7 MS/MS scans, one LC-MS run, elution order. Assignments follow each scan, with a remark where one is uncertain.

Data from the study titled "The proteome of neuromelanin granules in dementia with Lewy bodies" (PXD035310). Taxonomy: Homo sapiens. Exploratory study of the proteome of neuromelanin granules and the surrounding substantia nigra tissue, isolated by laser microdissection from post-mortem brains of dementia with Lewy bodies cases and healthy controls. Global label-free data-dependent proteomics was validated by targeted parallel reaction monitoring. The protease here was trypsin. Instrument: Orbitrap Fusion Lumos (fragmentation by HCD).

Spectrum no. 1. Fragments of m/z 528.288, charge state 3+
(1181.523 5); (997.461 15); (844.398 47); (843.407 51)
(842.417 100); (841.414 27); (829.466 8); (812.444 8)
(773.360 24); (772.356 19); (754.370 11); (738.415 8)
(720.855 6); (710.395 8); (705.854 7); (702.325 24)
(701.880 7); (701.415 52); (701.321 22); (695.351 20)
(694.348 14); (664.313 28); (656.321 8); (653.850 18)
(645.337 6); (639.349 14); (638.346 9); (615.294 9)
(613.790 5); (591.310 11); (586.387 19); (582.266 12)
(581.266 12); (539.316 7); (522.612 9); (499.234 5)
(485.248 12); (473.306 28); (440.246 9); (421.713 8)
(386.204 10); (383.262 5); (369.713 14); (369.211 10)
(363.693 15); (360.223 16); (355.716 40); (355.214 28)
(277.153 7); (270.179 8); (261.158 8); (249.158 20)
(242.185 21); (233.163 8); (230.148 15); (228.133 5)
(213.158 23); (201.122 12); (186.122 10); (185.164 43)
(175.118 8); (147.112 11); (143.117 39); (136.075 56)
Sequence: YLK(cam)EYQDLLNVK
Conf.: tentative, 40%
Alternatives: YLKE(cam)YQDLLNVK, speculative, 35%
The peaks do not settle the modification site.
Peak labels (best match):
imm Y: 136.075
y1: 147.112
a2: 249.158
b2: 277.153
y3: 360.223
y4: 473.306
b7^2: 499.234
precursor-NH3^3: 522.612
y5: 586.387
b4: 591.310
y10-NH3^2: 645.337
y10^2: 653.850
y6: 701.415
y11-NH3^2: 701.880
y11^2: 710.395
b5: 754.370
y7-NH3: 812.444
y7: 829.466
b7: 997.461

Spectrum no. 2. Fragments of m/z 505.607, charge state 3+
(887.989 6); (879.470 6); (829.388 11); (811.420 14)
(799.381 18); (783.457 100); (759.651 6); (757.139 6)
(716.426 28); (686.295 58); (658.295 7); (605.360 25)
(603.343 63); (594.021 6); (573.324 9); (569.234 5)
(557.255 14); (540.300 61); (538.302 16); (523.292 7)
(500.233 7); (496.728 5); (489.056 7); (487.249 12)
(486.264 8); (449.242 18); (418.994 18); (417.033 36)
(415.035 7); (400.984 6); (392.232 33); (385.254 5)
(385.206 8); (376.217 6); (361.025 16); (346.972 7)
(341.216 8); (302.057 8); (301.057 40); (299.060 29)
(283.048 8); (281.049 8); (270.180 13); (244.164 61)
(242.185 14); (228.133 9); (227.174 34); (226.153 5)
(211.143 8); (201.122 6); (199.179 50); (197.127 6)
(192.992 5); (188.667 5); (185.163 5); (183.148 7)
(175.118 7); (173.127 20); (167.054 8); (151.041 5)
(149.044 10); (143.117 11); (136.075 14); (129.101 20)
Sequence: (cam)-VLDDGELLVQQTK
Conf.: fair, 75%
Peak labels:
a1: 129.101
a2: 242.185
b2: 270.180
LVQ internal: 341.216
y3: 376.217
b3: 385.206
y4-H2O: 486.264
y4-NH3: 487.249
b4: 500.233
b5: 557.255
y5: 603.343
b6: 686.295
y6: 716.426
b7: 799.381

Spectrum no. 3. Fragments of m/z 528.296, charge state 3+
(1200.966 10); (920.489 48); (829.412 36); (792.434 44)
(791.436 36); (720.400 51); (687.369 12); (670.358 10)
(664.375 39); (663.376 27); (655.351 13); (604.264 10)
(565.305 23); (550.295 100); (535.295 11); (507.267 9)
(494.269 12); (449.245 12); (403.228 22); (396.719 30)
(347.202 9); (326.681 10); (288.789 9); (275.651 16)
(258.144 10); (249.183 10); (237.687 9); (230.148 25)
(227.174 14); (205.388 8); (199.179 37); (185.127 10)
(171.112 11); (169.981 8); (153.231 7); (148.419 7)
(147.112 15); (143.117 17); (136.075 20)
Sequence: (cam)-SIVHAVQAGIFVER
Conf.: tentative, 55%
Alternatives: SIVH(cam)AVQAGIFVER, speculative, 5%
The peaks do not settle the modification site.
Peak labels (best match):
AV-CO internal: 143.117
AV internal: 171.112
a2: 230.148
b2: 258.144
y4^2: 275.651
b7^2: 396.719
y3: 403.228
b4: 494.269
y4: 550.295
b5: 565.305
y5: 663.376
b6: 664.375
y6: 720.400
y7: 791.436
b7: 792.434
b9: 920.489

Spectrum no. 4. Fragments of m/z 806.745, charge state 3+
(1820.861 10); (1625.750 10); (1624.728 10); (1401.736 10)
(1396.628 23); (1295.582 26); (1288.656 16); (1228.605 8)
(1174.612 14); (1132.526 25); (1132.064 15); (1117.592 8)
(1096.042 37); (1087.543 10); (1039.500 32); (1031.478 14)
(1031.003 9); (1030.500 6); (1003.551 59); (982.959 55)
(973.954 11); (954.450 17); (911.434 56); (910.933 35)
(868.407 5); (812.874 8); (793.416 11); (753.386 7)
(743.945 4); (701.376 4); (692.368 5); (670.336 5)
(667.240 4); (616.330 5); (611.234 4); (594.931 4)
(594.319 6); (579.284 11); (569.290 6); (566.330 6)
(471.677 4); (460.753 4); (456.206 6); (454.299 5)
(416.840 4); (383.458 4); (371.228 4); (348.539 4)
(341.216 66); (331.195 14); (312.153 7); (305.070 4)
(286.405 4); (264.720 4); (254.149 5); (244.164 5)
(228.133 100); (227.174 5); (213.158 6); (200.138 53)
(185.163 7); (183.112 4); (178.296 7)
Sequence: (cam)-VALIGSPVDLTYTYDHLGDSPK
Conf.: fair, 65%
Peak labels:
a2: 200.138
LI internal: 227.174
b2: 228.133
y2: 244.164
PVD internal: 312.153
y3: 331.195
b3: 341.216
LIGS internal: 371.228
b4: 454.299
y6: 616.330
y7: 753.386
y14^2: 812.874
y8: 868.407
y16^2: 910.933
y16^2 isotope: 911.434
y17^2: 954.450
y18-H2O^2: 973.954
y18^2: 982.959
y19-H2O^2: 1030.500
y19-H2O^2 isotope: 1031.003
y9: 1031.478
y19^2: 1039.500
y20^2: 1096.042
y10: 1132.526
y11: 1295.582
y12: 1396.628
y14: 1624.728
y16: 1820.861

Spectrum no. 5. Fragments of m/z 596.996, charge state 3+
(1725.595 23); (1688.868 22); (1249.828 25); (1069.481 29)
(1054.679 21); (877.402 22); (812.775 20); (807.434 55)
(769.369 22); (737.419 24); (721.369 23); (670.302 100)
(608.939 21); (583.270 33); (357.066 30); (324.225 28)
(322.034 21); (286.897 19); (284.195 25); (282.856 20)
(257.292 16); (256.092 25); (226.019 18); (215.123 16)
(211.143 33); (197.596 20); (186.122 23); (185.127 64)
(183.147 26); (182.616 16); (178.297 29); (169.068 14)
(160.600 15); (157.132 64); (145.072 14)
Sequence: AIVPILLDANVSTYD(cam)K
Conf.: speculative, 30%
Alternatives: AIVPILLDANVSTYDK(cam), speculative, 10%
The peaks do not settle the modification site.
Peak labels (best match):
a2: 157.132
b2: 185.127
b3: 284.195
PIL internal: 324.225
y4: 583.270
y5: 670.302
y6: 769.369
y9: 1069.481

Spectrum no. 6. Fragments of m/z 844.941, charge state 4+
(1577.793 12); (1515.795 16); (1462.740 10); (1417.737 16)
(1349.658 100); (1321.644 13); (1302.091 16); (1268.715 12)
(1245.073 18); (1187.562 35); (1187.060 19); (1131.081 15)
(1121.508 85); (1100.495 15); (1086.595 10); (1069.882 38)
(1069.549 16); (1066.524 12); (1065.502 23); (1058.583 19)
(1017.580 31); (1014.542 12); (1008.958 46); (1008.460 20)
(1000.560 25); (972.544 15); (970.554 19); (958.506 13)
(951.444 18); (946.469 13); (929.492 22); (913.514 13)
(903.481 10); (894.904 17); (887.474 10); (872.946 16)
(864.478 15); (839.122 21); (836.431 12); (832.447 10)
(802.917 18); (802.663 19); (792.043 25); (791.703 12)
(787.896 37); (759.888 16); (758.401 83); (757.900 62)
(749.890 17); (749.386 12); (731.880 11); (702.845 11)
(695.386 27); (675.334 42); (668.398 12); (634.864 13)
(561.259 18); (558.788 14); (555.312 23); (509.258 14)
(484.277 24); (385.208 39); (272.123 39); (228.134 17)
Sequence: (cam)-IPADQGIAGHVATTGQILNIPDAYAHPLFYR
Conf.: speculative, 20%
Alternatives: IPADQGIAGH(cam)VATTGQILNIPDAYAHPLFYR, speculative, 15%
The peaks do not settle the modification site.
Peak labels (best match):
b10^2: 509.258
b11^2: 558.788
y11^2: 675.334
y5: 695.386
y12^2: 731.880
b16^2: 787.896
y6: 832.447
y14-H2O^2: 836.431
y7: 903.481
b20^2: 1014.542
y30^3: 1069.549
y30^3 isotope: 1069.882
y20^2: 1131.081
y11: 1349.658
y12: 1462.740

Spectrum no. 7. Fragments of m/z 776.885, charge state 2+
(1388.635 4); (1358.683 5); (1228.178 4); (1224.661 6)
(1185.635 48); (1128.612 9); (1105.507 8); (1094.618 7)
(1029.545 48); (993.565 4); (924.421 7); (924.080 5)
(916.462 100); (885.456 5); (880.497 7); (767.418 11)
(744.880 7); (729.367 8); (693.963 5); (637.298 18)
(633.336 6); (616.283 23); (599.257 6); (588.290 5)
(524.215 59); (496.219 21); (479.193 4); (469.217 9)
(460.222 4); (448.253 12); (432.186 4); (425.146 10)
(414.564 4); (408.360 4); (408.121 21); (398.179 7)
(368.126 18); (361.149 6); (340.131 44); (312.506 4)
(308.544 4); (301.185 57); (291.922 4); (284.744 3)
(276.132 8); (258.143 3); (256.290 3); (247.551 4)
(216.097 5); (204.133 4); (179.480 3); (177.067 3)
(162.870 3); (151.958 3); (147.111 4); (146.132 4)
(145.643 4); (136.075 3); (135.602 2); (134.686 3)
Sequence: (cam)-M(ox)YGVLPWNAFPGK
Conf.: tentative, 50%
Peak labels:
imm Y: 136.075
y1: 147.111
a1: 177.067
y2: 204.133
y3: 301.185
a2: 340.131
b3-CH4SO: 361.149
b2: 368.126
PWN internal: 398.179
b3: 425.146
y4: 448.253
PWNA internal: 469.217
a4: 496.219
b4: 524.215
PWNAF internal: 616.283
y6: 633.336
b5: 637.298
precursor-CH4SO^2: 744.880
y8: 916.462
y9: 1029.545
b9: 1105.507
y10: 1128.612
y11: 1185.635
b12-H2O: 1388.635